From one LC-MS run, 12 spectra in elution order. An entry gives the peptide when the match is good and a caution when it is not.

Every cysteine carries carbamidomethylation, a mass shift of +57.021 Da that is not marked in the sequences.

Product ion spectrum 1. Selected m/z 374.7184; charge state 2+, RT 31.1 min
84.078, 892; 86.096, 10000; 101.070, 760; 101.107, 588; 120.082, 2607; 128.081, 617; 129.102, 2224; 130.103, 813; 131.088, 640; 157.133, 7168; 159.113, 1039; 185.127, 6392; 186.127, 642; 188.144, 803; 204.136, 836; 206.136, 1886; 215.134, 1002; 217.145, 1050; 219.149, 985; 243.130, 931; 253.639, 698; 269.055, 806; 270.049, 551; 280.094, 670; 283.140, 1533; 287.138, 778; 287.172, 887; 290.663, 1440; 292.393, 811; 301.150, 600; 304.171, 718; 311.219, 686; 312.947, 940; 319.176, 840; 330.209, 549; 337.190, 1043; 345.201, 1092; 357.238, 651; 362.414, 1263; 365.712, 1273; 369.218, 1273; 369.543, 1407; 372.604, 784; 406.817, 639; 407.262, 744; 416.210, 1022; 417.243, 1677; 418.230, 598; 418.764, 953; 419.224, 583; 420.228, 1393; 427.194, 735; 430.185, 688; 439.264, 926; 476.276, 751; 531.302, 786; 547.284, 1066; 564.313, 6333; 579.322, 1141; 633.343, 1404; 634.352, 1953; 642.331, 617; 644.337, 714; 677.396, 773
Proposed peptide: unidentified

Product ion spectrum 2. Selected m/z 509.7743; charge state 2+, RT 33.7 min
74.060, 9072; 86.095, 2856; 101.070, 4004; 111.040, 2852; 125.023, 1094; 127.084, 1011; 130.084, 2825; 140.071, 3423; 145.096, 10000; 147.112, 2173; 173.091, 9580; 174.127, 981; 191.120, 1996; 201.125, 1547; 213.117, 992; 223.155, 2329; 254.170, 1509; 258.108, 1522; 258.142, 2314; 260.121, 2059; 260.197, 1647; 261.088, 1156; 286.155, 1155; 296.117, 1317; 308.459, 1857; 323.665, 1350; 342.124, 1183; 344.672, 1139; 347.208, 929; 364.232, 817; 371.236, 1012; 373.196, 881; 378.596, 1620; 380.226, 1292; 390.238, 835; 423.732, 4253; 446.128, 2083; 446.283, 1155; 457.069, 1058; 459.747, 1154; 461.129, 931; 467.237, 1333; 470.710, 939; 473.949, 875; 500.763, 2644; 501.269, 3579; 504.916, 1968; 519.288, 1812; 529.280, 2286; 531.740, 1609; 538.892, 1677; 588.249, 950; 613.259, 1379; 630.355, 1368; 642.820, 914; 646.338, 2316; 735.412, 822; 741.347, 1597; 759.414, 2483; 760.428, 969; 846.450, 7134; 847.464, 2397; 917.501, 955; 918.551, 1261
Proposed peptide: TASLQEELK (99%)
Matched peaks:
a1 74.060
imm. L/I 86.095
imm. Q 101.070
y1-NH3 130.084
a2 145.096
y1 147.112
b2 173.091
internal QE 258.108
b3 260.121
y2 260.197
y3-H2O 371.236
y7++ 423.732
precursor-H2O++ 500.763
b5 501.269
y5 646.338
b7-H2O 741.347
y6 759.414
y7 846.450
y8 917.501

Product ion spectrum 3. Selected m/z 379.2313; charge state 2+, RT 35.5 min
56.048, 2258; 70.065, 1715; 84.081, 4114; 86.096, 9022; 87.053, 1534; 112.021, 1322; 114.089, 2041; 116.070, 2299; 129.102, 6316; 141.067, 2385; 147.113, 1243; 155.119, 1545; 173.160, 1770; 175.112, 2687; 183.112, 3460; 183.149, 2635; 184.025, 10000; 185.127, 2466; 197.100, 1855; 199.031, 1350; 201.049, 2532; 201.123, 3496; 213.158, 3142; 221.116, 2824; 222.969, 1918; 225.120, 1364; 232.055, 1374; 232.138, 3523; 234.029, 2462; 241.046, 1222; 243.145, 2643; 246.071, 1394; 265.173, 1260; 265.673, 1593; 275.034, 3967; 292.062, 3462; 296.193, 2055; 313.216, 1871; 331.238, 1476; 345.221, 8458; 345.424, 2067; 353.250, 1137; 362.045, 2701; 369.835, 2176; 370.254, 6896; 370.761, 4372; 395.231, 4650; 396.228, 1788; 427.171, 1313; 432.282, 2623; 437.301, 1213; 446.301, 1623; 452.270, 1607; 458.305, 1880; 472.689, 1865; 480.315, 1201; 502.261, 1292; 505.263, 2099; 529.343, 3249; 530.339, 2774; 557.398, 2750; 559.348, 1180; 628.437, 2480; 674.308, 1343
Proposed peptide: LDALLGR (20%) / LDALIGR (20%) / LDAILGR (20%)
Matched peaks (best match):
imm. L/I 86.096
a2 201.123
y2 232.138
y5++ 265.173
y3 345.221
b4-H2O 395.231
y4 458.305
y5 529.343

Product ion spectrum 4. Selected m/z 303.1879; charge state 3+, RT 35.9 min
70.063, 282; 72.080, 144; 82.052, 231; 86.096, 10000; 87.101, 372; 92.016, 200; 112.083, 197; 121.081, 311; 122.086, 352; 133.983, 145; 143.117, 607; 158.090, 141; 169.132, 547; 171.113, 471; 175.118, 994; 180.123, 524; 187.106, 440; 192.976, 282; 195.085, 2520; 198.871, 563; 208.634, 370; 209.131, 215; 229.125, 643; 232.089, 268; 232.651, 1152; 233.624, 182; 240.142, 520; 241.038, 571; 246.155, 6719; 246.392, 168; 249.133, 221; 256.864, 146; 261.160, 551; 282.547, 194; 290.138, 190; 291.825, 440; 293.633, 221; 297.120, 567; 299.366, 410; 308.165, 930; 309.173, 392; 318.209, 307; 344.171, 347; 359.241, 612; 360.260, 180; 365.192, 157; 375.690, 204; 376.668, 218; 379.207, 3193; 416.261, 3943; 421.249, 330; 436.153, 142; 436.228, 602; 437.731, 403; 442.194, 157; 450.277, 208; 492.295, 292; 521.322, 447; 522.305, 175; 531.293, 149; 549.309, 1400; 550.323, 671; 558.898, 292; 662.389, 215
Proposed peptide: no reliable match

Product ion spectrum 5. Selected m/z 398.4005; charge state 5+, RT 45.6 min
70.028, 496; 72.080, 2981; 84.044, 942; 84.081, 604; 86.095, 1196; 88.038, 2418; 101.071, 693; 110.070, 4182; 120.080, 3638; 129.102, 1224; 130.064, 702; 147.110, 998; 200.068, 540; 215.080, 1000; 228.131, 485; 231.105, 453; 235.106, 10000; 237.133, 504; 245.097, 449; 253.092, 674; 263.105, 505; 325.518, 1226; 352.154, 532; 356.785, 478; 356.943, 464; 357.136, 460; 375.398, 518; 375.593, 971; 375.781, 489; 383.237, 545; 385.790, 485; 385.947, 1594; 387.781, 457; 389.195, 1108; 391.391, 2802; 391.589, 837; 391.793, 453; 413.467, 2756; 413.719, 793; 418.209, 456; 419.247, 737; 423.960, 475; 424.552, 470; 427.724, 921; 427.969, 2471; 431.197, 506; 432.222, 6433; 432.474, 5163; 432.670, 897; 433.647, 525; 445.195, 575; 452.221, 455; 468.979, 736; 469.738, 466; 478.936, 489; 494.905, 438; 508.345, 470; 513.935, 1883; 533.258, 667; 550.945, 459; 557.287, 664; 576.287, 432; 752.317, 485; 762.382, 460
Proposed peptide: DFGEDHEALHVVQQHVK (90%)
Matched peaks:
imm. V 72.080
imm. E-H2O 84.044
imm. K-NH3 84.081
imm. L/I 86.095
a1 88.038
imm. Q 101.071
imm. H 110.070
imm. F 120.080
y1-H2O 129.102
y1 147.110
a2 235.106
y8+++ 325.518
y3 383.237
y7++ 419.247
y13+++ 513.935

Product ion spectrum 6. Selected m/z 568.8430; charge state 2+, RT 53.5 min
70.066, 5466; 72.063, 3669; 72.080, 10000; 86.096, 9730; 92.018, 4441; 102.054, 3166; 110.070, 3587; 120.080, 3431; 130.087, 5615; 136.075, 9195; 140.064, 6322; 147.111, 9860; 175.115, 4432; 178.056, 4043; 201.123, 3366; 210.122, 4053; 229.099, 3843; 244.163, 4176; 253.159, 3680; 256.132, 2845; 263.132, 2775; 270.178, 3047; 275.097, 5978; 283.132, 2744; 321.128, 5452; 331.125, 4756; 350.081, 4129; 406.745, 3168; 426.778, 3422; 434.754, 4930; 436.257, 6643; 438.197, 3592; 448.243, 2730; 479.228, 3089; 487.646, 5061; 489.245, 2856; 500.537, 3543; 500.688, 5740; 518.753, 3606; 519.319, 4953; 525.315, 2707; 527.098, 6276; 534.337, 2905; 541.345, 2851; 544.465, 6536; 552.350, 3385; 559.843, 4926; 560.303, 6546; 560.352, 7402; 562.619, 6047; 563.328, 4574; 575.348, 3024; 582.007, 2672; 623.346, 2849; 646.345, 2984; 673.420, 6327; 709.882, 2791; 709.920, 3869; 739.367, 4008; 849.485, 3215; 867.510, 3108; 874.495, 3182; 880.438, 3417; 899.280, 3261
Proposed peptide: VGIGHVSIGGLK (90%)
Matched peaks:
imm. V 72.080
imm. L/I 86.096
imm. H 110.070
y1-NH3 130.087
y1 147.111
b3 270.178
precursor-H2O++ 559.843
b6 563.328
y7 673.420
y9-H2O 849.485
y9 867.510

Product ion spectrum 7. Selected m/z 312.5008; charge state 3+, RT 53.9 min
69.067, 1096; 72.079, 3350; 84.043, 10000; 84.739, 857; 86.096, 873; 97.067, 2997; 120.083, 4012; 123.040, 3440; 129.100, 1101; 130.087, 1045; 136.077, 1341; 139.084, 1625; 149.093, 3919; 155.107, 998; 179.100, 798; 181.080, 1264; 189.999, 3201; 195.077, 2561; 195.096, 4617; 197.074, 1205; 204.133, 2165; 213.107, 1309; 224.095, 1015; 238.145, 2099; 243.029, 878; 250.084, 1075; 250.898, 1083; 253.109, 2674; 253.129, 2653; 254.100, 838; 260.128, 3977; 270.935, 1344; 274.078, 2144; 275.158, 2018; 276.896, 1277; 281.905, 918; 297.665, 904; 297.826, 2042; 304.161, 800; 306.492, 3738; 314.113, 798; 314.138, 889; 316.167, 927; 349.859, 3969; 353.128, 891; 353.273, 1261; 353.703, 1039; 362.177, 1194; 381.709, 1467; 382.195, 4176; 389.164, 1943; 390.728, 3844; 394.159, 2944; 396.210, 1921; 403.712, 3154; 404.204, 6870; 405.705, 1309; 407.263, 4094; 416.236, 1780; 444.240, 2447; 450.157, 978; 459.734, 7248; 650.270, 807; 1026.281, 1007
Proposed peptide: no reliable match

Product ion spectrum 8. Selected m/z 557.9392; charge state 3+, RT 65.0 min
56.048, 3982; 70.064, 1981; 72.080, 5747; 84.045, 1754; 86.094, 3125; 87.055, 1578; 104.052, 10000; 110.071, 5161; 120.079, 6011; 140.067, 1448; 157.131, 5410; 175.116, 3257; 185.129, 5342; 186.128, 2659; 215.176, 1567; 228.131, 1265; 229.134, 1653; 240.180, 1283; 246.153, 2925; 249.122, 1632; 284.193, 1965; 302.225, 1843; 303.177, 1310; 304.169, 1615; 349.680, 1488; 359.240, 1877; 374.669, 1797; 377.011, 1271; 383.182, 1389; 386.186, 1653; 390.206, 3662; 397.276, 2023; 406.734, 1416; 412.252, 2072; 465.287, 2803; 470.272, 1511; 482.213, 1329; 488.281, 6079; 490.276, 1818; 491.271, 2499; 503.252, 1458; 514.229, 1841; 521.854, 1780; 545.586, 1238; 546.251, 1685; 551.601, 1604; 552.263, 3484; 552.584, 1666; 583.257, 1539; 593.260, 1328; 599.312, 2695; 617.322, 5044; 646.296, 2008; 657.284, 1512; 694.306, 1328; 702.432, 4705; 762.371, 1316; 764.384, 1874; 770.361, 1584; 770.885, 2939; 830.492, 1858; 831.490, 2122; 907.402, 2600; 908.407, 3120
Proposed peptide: MNVHPDVNFEELAR as its M+1 isotope (90%)
Matched peaks:
imm. P 70.064
imm. V 72.080
imm. E-H2O 84.045
imm. L/I 86.094
imm. N 87.055
imm. M 104.052
imm. H 110.071
imm. F 120.079
y1 175.116
y2 246.153
y3 359.240
y4-H2O 470.272
b4 482.213
y4 488.281
precursor-H2O+++ 551.601
b10-H2O++ 583.257
y5-H2O 599.312
y5 617.322
b6 694.306
y6 764.384
y13++ 770.361
b8 907.402
b8 13C 908.407
Likely also present: ALVQVLVSAGR [z=2] - b2 185.129, b3 284.193, y3 303.177, y4 390.206, b4 412.252

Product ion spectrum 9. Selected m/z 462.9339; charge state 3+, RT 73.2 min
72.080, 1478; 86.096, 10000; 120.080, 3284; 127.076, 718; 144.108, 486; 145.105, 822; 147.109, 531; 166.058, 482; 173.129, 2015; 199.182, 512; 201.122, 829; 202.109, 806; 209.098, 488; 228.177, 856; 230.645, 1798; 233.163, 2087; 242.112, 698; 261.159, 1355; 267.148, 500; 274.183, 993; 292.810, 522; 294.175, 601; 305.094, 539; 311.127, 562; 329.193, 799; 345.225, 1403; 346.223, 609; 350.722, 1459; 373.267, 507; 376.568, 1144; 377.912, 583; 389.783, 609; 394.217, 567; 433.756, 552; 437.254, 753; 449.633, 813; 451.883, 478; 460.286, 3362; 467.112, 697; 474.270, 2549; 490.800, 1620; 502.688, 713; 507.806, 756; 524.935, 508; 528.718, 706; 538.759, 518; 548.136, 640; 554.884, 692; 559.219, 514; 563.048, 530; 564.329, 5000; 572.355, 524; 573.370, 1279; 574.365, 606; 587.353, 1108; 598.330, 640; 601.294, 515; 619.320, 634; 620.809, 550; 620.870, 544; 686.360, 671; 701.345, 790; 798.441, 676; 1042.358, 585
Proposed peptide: unknown

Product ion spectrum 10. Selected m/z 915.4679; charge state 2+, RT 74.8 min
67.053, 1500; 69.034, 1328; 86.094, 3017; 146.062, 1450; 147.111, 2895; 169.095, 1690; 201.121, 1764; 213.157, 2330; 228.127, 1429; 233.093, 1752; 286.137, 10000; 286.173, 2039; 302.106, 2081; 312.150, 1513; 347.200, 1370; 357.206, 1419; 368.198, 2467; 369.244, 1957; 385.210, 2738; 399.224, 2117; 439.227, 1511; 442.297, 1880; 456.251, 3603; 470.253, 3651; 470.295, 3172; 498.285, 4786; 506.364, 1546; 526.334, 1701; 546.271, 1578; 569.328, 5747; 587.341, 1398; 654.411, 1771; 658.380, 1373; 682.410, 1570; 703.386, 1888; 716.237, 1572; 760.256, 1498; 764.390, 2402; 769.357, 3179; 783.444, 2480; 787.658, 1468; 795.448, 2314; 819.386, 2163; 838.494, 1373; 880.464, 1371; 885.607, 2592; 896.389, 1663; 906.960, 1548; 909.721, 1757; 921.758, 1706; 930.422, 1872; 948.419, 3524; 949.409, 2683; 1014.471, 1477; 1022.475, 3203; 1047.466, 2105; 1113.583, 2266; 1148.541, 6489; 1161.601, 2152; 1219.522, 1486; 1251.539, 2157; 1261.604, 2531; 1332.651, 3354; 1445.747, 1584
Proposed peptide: none found

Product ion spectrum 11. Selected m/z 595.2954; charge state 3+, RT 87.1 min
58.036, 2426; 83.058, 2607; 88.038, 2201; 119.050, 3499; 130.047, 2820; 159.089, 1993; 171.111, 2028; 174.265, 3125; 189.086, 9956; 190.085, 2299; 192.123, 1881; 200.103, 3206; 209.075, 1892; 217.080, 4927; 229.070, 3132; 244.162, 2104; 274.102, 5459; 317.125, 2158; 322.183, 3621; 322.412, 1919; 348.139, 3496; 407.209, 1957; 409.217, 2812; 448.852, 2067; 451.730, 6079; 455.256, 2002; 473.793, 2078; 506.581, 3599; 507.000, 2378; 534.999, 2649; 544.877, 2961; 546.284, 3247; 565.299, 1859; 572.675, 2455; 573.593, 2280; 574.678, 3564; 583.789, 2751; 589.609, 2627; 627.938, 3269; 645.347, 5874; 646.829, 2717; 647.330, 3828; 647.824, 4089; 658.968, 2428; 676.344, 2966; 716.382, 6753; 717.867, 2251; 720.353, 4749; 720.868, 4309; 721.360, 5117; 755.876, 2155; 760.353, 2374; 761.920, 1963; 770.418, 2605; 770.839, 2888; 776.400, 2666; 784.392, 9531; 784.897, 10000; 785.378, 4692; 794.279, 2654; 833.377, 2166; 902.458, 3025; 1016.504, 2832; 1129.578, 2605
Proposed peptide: SEGAFYLNWAVHSFR (90%)
Matched peaks:
imm. W 159.089
a2 189.086
b2 217.080
b3 274.102
y2 322.183
y3 409.217
y7++ 451.730
y4 546.284
y9++ 565.299
precursor-NH3+++ 589.609
y5 645.347
y10++ 646.829
y10++ 13C 647.330
y6 716.382
y11++ 720.353
y12++ 755.876
y13++ 784.392
y13++ 13C 784.897
y7 902.458
y8 1016.504
y9 1129.578

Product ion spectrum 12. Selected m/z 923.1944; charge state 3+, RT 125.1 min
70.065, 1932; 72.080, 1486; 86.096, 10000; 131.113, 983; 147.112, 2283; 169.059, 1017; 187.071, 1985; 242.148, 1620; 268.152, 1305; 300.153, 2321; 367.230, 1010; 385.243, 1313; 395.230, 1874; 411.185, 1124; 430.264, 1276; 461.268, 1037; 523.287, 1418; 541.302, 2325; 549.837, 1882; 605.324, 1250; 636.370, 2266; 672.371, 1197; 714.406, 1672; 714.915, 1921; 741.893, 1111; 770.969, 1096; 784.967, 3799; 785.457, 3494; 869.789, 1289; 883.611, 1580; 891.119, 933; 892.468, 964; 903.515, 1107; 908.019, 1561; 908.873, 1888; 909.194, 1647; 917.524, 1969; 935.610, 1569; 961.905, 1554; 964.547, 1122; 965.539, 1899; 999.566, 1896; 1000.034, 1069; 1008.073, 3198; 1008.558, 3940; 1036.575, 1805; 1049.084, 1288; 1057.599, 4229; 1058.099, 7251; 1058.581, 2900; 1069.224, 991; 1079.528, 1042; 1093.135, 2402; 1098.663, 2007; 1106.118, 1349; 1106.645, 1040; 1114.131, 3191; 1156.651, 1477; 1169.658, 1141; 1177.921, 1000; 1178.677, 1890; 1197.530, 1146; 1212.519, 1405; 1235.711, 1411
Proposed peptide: unknown

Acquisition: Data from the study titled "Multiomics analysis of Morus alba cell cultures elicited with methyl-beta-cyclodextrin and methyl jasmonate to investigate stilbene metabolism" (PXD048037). Sample source (organism): Morus alba. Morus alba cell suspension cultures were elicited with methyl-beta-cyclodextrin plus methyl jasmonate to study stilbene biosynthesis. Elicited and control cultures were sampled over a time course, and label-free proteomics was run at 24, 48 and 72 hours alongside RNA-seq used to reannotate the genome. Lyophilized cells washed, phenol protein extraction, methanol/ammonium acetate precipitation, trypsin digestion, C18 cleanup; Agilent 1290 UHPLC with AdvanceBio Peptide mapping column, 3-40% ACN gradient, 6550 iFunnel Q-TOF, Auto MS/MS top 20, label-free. Sample conditions: material: suspension culture cells; extract: total protein, phenol extraction, tryptic digest. Digestion protease: trypsin. The measurements used 6550 iFunnel Q-TOF LC/MS as the mass spectrometer and CID for fragmentation.